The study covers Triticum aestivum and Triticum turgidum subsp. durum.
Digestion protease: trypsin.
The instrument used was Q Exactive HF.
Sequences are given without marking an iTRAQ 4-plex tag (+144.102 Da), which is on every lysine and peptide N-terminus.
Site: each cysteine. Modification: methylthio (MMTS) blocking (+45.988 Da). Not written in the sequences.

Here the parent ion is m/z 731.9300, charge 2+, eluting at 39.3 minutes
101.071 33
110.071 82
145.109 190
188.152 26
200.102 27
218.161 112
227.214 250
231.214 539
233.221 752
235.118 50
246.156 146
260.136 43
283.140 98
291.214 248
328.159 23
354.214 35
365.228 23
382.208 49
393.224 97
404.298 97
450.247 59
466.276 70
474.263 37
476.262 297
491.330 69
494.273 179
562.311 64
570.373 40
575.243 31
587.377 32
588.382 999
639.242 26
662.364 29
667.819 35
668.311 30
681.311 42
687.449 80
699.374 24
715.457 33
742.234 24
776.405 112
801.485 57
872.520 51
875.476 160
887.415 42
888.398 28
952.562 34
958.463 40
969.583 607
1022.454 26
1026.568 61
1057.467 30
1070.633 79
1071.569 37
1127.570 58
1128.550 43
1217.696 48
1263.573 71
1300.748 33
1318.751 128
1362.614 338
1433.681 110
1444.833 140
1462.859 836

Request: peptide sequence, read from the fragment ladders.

Precursor m/z 731.9300, charge 2+, neutral mass 1461.845 Da.

Starting from water plus a proton (19.018), the y series reads from the C-terminus:
y1 291.214: +272.196 = K(+144.10)
y2 404.298: +113.084 = L/I
y3 491.330: +87.032 = S
y4 588.382: +97.052 = P
y5 687.449: +99.067 = V
y6 801.485: +114.036 = N
y8 969.583: +168.098 = possibly A + P (order not shown)
y9 1070.633: +101.050 = T
y10 1217.696: +147.063 = F
Remaining mass between the last y ion and MH+: 245.16 = T with the terminal +144.10

From the N-terminus, the b series, with one proton (1.007) as its origin:
b1 246.156: +245.149 = T with the terminal +144.10
b2 393.224: +147.068 = F
b3 494.273: +101.049 = T
b5 662.364: +168.091 = possibly A + P (order not shown)
b6 776.405: +114.041 = N
b7 875.476: +99.071 = V

Putting the steps together: TFT{168.091}NVPSLK. This is not a full sequence. Leu and Ile weigh the same, so both are written L.

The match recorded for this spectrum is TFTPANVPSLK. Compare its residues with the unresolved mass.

168.091: PA, 168.090 by calculation
Its calculated mass is 1461.843 Da, and the precursor gives 1461.845.

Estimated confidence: 99%
Ions assigned: {"y1": 291.214, "y2": 404.298, "y3": 491.330, "y4": 588.382, "y5": 687.449, "y6": 801.485, "y8": 969.583, "y9": 1070.633, "y10": 1217.696, "b1": 246.156, "b2": 393.224, "b3": 494.273, "b5": 662.364, "b6": 776.405, "b7": 875.476, "y4-H2O": 570.373, "y8-NH3": 952.562, "b3-H2O": 476.262, "a1": 218.161, "a2": 365.228, "a3": 466.276, "internal PAN": 283.140, "internal PANV": 382.208, "intact tag": 145.109}